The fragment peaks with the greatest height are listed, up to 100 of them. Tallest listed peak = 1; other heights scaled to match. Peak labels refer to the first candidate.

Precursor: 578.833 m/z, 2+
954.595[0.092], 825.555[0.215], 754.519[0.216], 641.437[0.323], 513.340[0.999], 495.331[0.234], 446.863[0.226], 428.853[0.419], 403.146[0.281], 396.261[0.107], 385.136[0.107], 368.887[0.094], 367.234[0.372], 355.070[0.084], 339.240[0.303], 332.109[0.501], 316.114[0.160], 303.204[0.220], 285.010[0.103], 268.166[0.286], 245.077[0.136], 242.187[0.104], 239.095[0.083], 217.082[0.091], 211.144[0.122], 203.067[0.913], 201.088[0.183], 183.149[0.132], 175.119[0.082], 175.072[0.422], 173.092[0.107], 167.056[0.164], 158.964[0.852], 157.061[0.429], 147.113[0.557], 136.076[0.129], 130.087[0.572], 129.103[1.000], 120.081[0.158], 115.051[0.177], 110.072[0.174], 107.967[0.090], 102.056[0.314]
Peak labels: 147.113 y1 +K, 303.204 y3 +GV, 513.340 y5 +PL, 641.437 y6 +K, 754.519 y7 +L, 825.555 y8 +A, 954.595 y9 +E, 203.067 b2 +SD, 332.109 b3 +E, 403.146 b4 +A, 129.103 y1-H2O, 130.087 y1-NH3, 385.136 b4-H2O, 175.072 a2, 173.092 int(EA-CO), 183.149 int(PL-CO), 201.088 int(EA), 211.144 int(PL), 217.082 int(DE-CO), 242.187 int(LK), 245.077 int(DE), 268.166 int(PLG), 316.114 int(DEA), 339.240 int(LKP), 367.234 int(PLGV), 396.261 int(KPLG), 102.056 E immonium
Proposed sequence: SDEALKPLGVK - 0.99
Modified residues: none; Calculated mass: 1155.6499 Da; Intensity explained: 72%; Bonds covered: 7 of 10; From protein: Fatty acid synthase (Fasn, P12785); Taxon: Rattus norvegicus; Stretches of unproven order: S1-D2, P7-L8, G9-V10

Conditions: The sample comes from Rattus norvegicus. The sample was digested using trypsin.